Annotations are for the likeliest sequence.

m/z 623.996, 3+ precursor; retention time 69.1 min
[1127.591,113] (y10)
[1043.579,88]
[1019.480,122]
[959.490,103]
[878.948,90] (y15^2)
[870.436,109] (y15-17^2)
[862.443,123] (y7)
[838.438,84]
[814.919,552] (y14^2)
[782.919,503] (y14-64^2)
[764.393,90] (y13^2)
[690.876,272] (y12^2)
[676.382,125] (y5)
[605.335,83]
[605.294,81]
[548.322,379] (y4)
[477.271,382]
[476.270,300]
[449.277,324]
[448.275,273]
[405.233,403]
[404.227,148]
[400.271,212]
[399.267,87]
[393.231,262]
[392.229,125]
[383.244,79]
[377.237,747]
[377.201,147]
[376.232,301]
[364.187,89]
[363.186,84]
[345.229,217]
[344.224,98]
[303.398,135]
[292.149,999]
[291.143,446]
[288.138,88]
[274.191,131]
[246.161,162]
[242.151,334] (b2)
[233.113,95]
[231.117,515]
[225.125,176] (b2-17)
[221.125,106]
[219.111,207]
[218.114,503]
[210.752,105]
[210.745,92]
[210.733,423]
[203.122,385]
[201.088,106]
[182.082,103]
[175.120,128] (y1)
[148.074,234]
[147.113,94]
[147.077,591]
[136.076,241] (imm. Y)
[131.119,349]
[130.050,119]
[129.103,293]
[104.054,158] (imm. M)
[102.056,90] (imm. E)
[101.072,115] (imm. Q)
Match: LQTM[+15.9949]PRPAPGEQPLYR, probability 0.99
Mods: oxidation on M4
Intensity explained: 24%
Bonds covered: 9 of 15
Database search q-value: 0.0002
Source protein: Congested-like trachea protein (colt, Q9VQG4)
Observed mass: 1868.966 Da

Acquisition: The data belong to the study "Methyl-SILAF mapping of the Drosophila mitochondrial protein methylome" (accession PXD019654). The material is from Drosophila melanogaster. Protease: trypsin. The fragments were produced by HCD.